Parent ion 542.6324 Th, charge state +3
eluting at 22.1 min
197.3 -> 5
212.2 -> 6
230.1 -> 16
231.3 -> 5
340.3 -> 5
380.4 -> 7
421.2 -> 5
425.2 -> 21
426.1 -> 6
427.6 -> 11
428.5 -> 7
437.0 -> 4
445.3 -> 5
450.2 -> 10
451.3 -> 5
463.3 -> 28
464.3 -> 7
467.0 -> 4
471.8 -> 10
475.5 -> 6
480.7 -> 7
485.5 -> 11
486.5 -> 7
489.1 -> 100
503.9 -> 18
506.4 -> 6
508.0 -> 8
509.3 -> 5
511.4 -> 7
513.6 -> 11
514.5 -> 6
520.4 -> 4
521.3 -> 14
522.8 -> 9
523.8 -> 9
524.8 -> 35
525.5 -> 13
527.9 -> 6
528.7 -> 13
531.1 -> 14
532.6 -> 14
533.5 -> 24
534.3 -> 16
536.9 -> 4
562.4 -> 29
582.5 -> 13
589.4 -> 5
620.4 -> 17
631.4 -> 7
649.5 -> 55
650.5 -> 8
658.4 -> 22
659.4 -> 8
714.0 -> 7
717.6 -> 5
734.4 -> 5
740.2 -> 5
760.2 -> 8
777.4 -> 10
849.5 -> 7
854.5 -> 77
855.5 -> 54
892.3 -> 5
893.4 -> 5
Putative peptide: AKHLAVNDQSVTQSK
Posterior probability: 0.99
Modifications: none
Molecular formula: C68H116N22O24
Calculated mass: 1624.8533 Da
Explained intensity: 42%
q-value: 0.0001
Residues the ladder does not order: A1-K2, H3-L4, T12-K15
Peak labels:
y4	463.3
y5 +V	562.4
y6 +S	649.5
y7 +Q	777.4
y9^2+ +ND	503.9
y13^2+	714.0
b4	450.2
b5 +A	521.3
b6 +V	620.4
b7 +N	734.4
b8 +D	849.5
b8^2+	425.2
b9^2+ +Q	489.1
b11^2+ +SV	582.5
y4-18	445.3
y6-18	631.4
b10-18^2+	523.8
y4 iso1	464.3
y6 iso1	650.5

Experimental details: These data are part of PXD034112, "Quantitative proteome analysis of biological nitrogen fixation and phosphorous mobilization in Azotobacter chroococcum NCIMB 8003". Digested with trypsin. MS/MS on Orbitrap Fusion, fragmentation by CID. Low-resolution MS/MS; allow 0.5 m/z on fragment masses.